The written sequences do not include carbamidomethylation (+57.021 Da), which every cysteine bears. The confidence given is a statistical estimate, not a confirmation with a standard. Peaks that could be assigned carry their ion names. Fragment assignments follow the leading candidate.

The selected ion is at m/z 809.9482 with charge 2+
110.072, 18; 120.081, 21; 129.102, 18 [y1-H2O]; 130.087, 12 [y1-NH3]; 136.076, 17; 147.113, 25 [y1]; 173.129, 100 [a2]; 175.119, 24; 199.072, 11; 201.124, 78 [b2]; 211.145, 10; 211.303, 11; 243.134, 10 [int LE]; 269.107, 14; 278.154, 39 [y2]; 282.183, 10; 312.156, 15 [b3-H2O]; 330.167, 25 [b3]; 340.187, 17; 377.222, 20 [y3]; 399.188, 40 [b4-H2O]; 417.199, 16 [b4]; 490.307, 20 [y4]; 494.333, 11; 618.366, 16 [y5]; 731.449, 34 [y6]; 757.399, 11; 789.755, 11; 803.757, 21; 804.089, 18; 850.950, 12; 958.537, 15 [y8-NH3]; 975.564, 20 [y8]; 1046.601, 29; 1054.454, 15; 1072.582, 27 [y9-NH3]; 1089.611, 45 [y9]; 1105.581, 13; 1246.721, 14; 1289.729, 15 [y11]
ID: SLESINSR[+0.9840]LQLVMK
Posterior probability: 95%
Calculated monoisotopic mass: 1617.8760 Da
From protein: Large ribosomal subunit protein eL30 (RPL30, P62888)
Species: Homo sapiens
Observed mass: 1617.882 Da
Order taken from the database: S1-L2, S7-R8

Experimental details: The sample is from Homo sapiens. Digest: trypsin. Which fragmentation method? HCD.